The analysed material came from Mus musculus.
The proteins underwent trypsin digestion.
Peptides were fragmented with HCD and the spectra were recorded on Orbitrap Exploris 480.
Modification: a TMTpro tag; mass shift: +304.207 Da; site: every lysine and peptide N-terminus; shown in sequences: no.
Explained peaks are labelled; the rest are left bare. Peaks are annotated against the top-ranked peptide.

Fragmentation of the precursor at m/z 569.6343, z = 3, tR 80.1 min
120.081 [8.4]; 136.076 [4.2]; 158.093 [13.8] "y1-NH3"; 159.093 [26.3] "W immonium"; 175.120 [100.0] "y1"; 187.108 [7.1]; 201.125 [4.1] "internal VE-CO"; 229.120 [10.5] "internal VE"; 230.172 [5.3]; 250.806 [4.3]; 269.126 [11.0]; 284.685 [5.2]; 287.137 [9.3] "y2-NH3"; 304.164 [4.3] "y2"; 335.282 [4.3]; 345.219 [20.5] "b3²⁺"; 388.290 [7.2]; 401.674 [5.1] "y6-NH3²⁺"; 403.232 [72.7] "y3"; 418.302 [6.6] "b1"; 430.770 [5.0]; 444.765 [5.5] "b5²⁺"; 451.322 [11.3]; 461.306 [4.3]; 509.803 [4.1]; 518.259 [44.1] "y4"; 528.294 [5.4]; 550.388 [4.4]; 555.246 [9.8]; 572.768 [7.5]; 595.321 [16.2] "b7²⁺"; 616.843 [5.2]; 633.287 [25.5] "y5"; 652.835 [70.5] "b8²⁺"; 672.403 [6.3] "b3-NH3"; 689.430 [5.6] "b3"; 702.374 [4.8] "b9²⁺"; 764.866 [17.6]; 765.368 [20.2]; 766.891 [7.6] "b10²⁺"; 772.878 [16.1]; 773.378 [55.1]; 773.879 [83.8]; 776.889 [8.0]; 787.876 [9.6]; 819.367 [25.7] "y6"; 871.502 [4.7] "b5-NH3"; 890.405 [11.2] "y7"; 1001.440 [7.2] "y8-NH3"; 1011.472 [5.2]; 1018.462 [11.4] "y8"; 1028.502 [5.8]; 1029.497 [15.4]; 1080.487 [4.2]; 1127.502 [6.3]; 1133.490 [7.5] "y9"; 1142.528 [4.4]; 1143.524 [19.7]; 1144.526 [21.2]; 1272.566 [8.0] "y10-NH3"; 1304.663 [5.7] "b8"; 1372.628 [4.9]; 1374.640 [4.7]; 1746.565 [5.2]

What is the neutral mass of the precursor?
It is 1705.881 Da, since (m/z − 1.00728) × 3 gives that value.

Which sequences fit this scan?
IRDQAWDDVER
ID confidence: 0.99